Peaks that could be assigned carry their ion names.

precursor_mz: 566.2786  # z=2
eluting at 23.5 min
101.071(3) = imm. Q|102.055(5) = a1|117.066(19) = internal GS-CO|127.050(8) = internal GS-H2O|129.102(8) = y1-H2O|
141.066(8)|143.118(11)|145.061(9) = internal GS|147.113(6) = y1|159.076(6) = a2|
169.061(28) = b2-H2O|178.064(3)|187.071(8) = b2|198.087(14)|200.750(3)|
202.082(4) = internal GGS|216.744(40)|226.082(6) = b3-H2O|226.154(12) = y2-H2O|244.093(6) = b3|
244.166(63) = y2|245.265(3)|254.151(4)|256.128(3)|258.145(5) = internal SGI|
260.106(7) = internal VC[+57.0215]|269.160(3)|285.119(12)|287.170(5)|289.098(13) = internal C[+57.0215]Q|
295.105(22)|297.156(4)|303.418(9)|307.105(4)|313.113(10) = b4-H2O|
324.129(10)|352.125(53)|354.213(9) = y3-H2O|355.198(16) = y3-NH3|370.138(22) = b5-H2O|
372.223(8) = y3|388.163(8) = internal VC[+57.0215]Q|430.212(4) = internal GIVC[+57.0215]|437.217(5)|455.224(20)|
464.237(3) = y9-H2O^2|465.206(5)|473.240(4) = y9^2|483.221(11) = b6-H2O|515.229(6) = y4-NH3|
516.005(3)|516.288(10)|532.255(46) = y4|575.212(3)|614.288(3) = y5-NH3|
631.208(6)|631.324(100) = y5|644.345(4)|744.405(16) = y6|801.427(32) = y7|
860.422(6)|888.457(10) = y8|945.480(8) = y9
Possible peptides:
#1 EGGSGIVC[+57.0215]QPK - 99%
Modified residues: carbamidomethylation on C8
Chemical formula: C46H78N14O17S
Calculated monoisotopic mass: 1130.5390 Da
Mass error: +3.2 ppm
Matched intensity: 66%
Backbone bonds with an ion: 9 of 10
Residues whose order the peaks leave open: E1-G2

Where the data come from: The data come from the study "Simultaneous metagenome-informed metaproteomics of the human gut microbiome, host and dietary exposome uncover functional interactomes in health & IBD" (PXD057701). The study covers Homo sapiens and Mus musculus. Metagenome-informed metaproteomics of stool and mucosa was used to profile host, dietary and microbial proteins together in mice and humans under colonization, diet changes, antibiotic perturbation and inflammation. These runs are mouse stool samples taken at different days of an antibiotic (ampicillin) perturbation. Proteins were cut into peptides with trypsin. Peptide fragmentation: HCD.